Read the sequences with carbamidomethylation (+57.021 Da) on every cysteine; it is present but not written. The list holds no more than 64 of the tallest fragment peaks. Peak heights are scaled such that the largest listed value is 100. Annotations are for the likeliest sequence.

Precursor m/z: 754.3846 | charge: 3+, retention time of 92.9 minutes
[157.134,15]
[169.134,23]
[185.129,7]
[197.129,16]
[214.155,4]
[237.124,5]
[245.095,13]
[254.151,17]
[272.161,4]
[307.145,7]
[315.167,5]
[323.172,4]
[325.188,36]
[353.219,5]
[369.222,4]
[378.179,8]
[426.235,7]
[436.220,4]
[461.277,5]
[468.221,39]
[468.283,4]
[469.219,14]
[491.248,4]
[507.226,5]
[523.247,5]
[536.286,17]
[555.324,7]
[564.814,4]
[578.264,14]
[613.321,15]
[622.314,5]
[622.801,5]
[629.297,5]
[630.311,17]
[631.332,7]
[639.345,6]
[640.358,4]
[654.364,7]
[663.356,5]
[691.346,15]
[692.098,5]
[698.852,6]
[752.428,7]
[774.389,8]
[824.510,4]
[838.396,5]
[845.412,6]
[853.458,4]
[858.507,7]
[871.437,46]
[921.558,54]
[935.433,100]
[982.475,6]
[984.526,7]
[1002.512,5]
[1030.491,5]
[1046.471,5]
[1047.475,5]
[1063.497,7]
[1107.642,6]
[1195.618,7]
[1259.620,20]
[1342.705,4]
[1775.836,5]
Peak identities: 157.134 -> a2 | 169.134 -> PV-CO internal | 185.129 -> b2 | 197.129 -> PV internal | 245.095 -> PM[+15.9949] internal | 254.151 -> b3-H2O | 272.161 -> b3 | 307.145 -> y2 | 315.167 -> SVQ internal | 325.188 -> PVQ internal | 353.219 -> b4-H2O | 378.179 -> y3 | 426.235 -> TPVQ internal | 436.220 -> y8-CH4SO^2 | 468.221 -> y8^2 | 507.226 -> y4 | 523.247 -> y9-H2O^2 | 578.264 -> y5 | 629.297 -> PM[+15.9949]LAEA internal | 630.311 -> y11^2 | 639.345 -> b7-H2O | 691.346 -> y6 | 752.428 -> b8-H2O | 774.389 -> y7-CH4SO | 838.396 -> y7 | 871.437 -> y8-CH4SO | 935.433 -> y8 | 984.526 -> b10-H2O | 1030.491 -> y19-NH3^2 | 1046.471 -> y9-NH3 | 1047.475 -> y9-NH3 M+1 | 1063.497 -> y9 | 1195.618 -> y11-CH4SO | 1259.620 -> y11
ID: ALSVQASLMTPVQPM[+15.9949]LAEACK
Estimated confidence: 0.99
Monoisotopic mass: 2260.1265 Da | Precursor mass error: +2.4 ppm | Bond coverage: 11 of 20 | Species: Homo sapiens

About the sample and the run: The sample comes from Homo sapiens. Sample details: treatment: SP1 motif DNA; method: label-free; reduction/alkylation: DTT and iodoacetamide. The proteins had been digested by trypsin. MS/MS fragmentation: HCD.